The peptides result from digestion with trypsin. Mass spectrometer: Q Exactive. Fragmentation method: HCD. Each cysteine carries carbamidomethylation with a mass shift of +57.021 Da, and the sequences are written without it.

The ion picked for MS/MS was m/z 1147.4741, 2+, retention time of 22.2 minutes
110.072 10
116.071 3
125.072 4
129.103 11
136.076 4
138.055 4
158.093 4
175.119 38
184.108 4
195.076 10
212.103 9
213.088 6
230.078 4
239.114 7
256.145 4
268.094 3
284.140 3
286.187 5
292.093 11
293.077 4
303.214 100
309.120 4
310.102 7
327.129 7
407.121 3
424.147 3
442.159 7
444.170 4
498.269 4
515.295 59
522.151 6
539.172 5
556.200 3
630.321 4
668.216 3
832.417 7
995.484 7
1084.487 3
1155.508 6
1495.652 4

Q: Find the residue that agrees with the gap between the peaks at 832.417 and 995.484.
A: A difference of 163.067 is observed; it matches tyrosine (Y), residue mass 163.063.

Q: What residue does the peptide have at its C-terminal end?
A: Arginine, symbol R.

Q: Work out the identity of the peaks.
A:
y1 +R	175.119
y2 +K	303.214
y4 +PD	515.295
y5 +D	630.321
y7 +TT	832.417
y8 +Y	995.484
y9 +C	1155.508
y12 +GPW	1495.652
b2 +NP	212.103
b3 +D	327.129
b5 +ND	556.200
y1-NH3	158.093
y2-NH3	286.187
y4-NH3	498.269
b2-NH3	195.076
b3-H2O	309.120
b3-NH3	310.102
b4-NH3	424.147
b5-NH3	539.172
b6-NH3	668.216
a2	184.108
int PD	213.088
int DN	230.078
int PW-CO	256.145
int PW	284.140
int PDND	442.159
int PWC	444.170
immonium Y	136.076

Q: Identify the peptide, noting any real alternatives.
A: NPDNDENGPWCYTTDPDKR [0.99]

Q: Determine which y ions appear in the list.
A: y1, y2, y4, y5, y7, y8, y9 and y12.